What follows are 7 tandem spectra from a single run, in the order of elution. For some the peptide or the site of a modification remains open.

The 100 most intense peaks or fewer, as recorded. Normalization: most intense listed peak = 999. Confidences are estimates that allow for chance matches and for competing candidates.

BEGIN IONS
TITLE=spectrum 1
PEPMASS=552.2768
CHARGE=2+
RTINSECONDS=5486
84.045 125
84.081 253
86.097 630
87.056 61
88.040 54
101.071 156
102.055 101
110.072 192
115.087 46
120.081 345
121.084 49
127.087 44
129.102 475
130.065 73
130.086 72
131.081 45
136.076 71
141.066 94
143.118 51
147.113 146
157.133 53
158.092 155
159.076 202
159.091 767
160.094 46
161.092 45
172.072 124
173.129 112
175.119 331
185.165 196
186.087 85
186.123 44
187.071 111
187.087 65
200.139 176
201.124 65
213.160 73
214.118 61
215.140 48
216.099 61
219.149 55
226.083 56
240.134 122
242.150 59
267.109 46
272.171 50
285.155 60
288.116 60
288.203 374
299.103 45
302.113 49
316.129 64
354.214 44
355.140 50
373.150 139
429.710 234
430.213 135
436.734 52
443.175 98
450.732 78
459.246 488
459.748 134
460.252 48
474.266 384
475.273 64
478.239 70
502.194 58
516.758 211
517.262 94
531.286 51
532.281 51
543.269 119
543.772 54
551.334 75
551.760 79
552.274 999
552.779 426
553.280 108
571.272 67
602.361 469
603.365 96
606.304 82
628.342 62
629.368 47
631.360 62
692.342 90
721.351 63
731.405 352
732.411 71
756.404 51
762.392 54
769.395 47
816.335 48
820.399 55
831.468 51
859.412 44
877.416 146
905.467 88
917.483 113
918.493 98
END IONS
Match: ADWEKGEIR 99%
Explained intensity: 59%; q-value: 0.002; Precursor neutral mass: 1102.539 Da
Explained peaks:
- imm(E-H2O), 84.045
- imm(K-NH3), 84.081
- imm(L/I), 86.097
- imm(D), 88.040
- imm(E), 102.055
- y1-NH3, 158.092
- a2, 159.076
- imm(W), 159.091
- imm(W) isotope, 160.094
- y1, 175.119
- internal KG, 186.123
- b2, 187.071
- y2, 288.203
- internal DW, 302.113
- internal WE, 316.129
- b3-H2O, 355.140
- b3, 373.150
- y7-NH3(2+), 450.732
- y7(2+), 459.246
- y7(2+) isotope, 459.748
- y7(2+) 2nd isotope, 460.252
- y4, 474.266
- y4 isotope, 475.273
- b4, 502.194
- y8(2+), 516.758
- y8(2+) isotope, 517.262
- parent-H2O(2+), 543.269
- parent-H2O(2+) isotope, 543.772
- parent(2+), 552.274
- parent(2+) isotope, 552.779
- parent(2+) 2nd isotope, 553.280
- y5, 602.361
- y5 isotope, 603.365
- y6, 731.405
- y6 isotope, 732.411
- y7, 917.483
- y7 isotope, 918.493

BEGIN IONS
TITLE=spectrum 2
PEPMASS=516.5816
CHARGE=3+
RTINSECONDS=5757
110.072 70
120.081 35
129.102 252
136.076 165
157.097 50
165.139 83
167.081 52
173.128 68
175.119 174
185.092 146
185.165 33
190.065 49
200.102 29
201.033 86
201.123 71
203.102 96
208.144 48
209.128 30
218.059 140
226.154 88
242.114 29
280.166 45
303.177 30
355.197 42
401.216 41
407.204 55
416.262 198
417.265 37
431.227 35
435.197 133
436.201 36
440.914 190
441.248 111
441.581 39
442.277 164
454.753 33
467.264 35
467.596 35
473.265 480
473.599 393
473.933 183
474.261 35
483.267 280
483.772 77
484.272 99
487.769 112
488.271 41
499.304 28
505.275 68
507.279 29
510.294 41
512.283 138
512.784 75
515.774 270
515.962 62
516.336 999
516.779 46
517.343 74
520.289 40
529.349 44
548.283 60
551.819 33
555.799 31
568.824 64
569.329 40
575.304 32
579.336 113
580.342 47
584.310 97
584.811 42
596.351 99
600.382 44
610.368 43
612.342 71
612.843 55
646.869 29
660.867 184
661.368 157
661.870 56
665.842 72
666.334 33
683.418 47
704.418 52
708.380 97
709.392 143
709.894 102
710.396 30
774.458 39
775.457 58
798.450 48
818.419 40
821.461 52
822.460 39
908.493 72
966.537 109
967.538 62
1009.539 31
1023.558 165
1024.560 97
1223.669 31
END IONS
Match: GC[Carbamidomethyl]YGTTSLEHPAVR 50%; or GC[Carbamidomethyl]YGTTSIEHPAVR 50%
These differ only by I and L, which have the same mass.
Precursor neutral mass: 1546.723 Da
Explained peaks for the first candidate:
- imm(H), 110.072
- imm(Y), 136.076
- y1, 175.119
- a2, 190.065
- b2, 218.059
- internal EHPA, 435.197
- internal EHPA isotope, 436.201
- y4, 442.277
- y8(2+), 454.753
- y9(2+), 505.275
- y10(2+), 555.799
- y11-H2O(2+), 575.304
- y5, 579.336
- y5 isotope, 580.342
- y11(2+), 584.310
- y11(2+) isotope, 584.811
- y12(2+), 665.842
- y6, 708.380
- y7, 821.461
- y7 isotope, 822.460
- y8, 908.493
- y9, 1009.539

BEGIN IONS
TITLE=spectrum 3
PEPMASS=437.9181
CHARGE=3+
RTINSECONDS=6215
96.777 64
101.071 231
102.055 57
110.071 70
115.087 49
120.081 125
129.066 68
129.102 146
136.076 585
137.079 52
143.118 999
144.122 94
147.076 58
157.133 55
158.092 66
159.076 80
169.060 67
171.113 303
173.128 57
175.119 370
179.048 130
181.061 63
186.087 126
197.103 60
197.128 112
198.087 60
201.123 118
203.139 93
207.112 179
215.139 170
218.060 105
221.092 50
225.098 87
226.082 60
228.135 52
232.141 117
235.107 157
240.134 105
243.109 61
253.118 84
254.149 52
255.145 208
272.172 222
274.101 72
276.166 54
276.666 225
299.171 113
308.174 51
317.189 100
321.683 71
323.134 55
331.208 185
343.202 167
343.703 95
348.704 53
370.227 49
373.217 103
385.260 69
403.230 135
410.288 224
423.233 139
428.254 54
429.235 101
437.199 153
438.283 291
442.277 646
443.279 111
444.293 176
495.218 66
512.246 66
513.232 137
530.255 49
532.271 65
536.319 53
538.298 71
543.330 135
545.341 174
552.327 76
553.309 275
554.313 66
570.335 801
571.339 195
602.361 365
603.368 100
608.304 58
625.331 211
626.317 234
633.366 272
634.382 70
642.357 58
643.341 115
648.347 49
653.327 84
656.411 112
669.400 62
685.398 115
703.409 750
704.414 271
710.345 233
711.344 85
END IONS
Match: QKTGDIVQGLPR 99%
Explained intensity: 30%; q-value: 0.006; Precursor neutral mass: 1310.732 Da
Explained peaks:
- a1, 101.071
- b2-H2O(2+), 120.081
- y1-NH3, 158.092
- y1, 175.119
- b2-NH3, 240.134
- y2-NH3, 255.145
- y2, 272.172
- internal TGD, 274.101
- internal QGL, 299.171
- y3, 385.260
- y4, 442.277
- y4 isotope, 443.279
- b5-H2O, 512.246
- b5-NH3, 513.232
- b5, 530.255
- y5-NH3, 553.309
- y5-NH3 isotope, 554.313
- y5, 570.335
- y5 isotope, 571.339
- b6-H2O, 625.331
- b6-NH3, 626.317
- b6, 643.341
- y6, 669.400

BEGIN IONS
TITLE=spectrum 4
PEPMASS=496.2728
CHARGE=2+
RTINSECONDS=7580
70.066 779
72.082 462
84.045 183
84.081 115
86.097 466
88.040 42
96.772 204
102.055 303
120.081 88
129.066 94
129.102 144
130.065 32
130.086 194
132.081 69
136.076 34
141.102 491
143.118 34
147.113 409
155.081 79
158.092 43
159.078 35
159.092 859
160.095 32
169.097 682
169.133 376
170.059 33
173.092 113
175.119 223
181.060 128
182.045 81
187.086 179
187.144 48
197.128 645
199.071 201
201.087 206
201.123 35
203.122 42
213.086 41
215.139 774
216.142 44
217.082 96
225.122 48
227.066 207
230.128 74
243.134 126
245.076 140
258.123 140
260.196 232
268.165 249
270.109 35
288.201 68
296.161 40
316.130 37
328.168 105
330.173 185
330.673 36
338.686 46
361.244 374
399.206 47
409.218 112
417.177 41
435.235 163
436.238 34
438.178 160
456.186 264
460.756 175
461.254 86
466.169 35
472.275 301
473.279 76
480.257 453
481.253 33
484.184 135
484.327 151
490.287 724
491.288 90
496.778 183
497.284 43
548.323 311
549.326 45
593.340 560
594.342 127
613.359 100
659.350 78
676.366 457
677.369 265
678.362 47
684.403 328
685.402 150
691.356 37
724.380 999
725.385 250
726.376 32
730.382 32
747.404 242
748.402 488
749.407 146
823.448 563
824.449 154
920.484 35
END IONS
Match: APVMLAAYR 99%
Explained intensity: 35%; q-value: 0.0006; Precursor neutral mass: 990.531 Da
Explained peaks:
- imm(P), 70.066
- imm(V), 72.082
- imm(L/I), 86.097
- imm(Y), 136.076
- a2, 141.102
- y1-NH3, 158.092
- b2, 169.097
- y1, 175.119
- b3, 268.165
- internal PVM, 328.168
- b4, 399.206
- y3, 409.218
- y8(2+), 460.756
- y8(2+) isotope, 461.254
- y4, 480.257
- y5, 593.340
- y5 isotope, 594.342
- y6, 724.380
- y6 isotope, 725.385
- y7, 823.448
- y7 isotope, 824.449

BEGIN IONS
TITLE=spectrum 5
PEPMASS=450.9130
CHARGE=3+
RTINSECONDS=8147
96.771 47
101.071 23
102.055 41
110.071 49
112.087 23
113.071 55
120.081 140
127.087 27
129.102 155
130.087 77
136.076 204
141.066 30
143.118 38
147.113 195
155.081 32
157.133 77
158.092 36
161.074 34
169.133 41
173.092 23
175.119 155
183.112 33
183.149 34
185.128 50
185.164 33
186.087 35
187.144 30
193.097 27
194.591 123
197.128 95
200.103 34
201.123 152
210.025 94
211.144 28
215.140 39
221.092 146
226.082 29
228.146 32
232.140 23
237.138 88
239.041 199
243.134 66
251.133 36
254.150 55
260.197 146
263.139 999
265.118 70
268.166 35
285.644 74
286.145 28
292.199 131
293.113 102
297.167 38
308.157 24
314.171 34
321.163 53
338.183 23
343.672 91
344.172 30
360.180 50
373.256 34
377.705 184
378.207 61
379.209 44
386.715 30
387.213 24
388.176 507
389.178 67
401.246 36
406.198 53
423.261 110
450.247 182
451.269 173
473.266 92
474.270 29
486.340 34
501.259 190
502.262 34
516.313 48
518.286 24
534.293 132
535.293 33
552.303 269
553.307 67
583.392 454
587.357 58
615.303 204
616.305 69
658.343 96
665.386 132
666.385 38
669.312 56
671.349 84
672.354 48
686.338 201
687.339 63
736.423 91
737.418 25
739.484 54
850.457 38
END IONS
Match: RAC[Carbamidomethyl]LNAIEYLK 99%
Explained intensity: 42%; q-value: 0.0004; Precursor neutral mass: 1349.717 Da
Explained peaks:
- imm(E), 102.055
- imm(R-NH3), 112.087
- y1-H2O, 129.102
- y1-NH3, 130.087
- imm(Y), 136.076
- y1, 147.113
- b3(2+), 194.591
- b2, 228.146
- b4(2+), 251.133
- y2, 260.197
- b5(2+), 308.157
- internal AIE, 314.171
- b6(2+), 343.672
- b6(2+) isotope, 344.172
- a3, 360.180
- b3, 388.176
- b3 isotope, 389.178
- internal IEY, 406.198
- y3, 423.261
- a4, 473.266
- a4 isotope, 474.270
- b4, 501.259
- b4 isotope, 502.262
- y4-H2O, 534.293
- y4-H2O isotope, 535.293
- y4, 552.303
- y4 isotope, 553.307
- b5, 615.303
- b5 isotope, 616.305
- a6, 658.343
- y5, 665.386
- y5 isotope, 666.385
- b6-NH3, 669.312
- b6, 686.338
- b6 isotope, 687.339
- y6, 736.423

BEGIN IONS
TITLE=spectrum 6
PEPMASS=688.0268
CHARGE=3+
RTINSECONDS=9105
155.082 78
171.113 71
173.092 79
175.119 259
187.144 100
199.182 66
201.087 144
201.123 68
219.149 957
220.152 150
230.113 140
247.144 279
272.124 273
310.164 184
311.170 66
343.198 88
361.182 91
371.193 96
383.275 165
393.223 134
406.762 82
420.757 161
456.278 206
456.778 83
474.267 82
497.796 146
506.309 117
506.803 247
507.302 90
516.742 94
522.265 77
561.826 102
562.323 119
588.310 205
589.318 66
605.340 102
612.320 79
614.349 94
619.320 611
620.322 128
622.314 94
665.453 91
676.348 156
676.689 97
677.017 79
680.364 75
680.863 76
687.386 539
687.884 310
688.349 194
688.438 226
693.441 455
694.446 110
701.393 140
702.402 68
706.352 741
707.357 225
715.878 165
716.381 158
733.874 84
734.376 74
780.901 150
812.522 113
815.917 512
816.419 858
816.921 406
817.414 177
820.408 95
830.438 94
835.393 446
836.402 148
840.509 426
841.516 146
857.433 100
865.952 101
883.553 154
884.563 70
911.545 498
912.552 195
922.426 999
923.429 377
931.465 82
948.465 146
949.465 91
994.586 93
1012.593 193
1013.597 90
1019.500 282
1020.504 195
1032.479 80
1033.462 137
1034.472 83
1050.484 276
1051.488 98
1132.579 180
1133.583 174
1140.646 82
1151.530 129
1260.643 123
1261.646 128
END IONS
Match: LLRPGGVFATQSESPEAFR 99%
Explained intensity: 58%; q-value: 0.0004; Precursor neutral mass: 2061.059 Da
Explained peaks:
- internal PG, 155.082
- internal AT, 173.092
- y1, 175.119
- a2, 199.182
- internal EA, 201.087
- internal VF-CO, 219.149
- internal VF-CO isotope, 220.152
- internal TQ, 230.113
- internal VF, 247.144
- y5(2+), 310.164
- internal PGGV, 311.170
- b3, 383.275
- y3, 393.223
- b8(2+), 420.757
- b9(2+), 456.278
- b9(2+) isotope, 456.778
- b10-H2O(2+), 497.796
- b10(2+), 506.803
- b10(2+) isotope, 507.302
- y9-H2O(2+), 516.742
- y4, 522.265
- b11-H2O(2+), 561.826
- b11-H2O(2+) isotope, 562.323
- b12-H2O(2+), 605.340
- b12(2+), 614.349
- y5, 619.320
- y5 isotope, 620.322
- b7, 693.441
- b7 isotope, 694.446
- y6, 706.352
- y6 isotope, 707.357
- y7, 835.393
- y7 isotope, 836.402
- b8, 840.509
- b8 isotope, 841.516
- a9, 883.553
- a9 isotope, 884.563
- b9, 911.545
- b9 isotope, 912.552
- y8, 922.426
- y8 isotope, 923.429
- b10-H2O, 994.586
- b10, 1012.593
- b10 isotope, 1013.597
- y9-H2O, 1032.479
- y9-NH3, 1033.462
- y9-NH3 isotope, 1034.472
- y9, 1050.484
- y9 isotope, 1051.488
- b11, 1140.646
- y10, 1151.530

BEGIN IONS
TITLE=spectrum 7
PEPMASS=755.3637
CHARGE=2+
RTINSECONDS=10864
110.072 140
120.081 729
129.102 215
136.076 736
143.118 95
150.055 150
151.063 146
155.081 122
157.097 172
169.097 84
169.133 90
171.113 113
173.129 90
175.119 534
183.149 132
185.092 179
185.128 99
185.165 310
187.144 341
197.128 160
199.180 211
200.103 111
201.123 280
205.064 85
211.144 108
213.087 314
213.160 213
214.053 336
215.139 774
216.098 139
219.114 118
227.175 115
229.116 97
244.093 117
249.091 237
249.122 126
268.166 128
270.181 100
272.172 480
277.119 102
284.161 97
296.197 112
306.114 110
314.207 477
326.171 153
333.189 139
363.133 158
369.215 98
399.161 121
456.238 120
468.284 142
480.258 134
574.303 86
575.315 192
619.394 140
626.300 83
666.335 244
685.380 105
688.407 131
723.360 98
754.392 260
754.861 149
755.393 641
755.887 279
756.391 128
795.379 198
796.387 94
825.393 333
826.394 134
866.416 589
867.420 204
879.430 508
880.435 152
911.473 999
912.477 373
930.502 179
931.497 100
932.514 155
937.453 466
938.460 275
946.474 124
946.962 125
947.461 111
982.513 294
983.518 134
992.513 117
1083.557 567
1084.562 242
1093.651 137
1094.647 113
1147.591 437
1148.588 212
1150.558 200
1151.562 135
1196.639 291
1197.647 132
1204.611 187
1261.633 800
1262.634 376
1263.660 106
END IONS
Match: TM[Oxidation]GGPLAAEWFSAR 99%
Explained intensity: 29%; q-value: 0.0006; Precursor neutral mass: 1508.713 Da
Explained peaks:
- imm(F), 120.081
- y1, 175.119
- b2-CH4SO, 185.092
- b2, 249.091
- internal GPL, 268.166
- b3, 306.114
- y3, 333.189
- b4, 363.133
- y4, 480.258
- y10(2+), 574.303
- b7-H2O, 626.300
- y5, 666.335
- parent-CH4SO(2+), 723.360
- y6, 795.379
- y6 isotope, 796.387
- y7, 866.416
- y7 isotope, 867.420
- y8, 937.453
- y8 isotope, 938.460
- y10, 1147.591
- y10 isotope, 1148.588
- y11, 1204.611
- y12, 1261.633
- y12 isotope, 1262.634

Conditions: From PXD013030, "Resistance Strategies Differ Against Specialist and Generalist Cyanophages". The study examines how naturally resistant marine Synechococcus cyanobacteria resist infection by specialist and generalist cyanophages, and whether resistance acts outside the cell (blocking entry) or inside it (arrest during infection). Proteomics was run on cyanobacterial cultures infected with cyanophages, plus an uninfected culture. Sample details: organism: Synechococcus; treatment: cyanophage infection. The digest was prepared with trypsin. Instrument used: Q Exactive. Fragmentation used: HCD.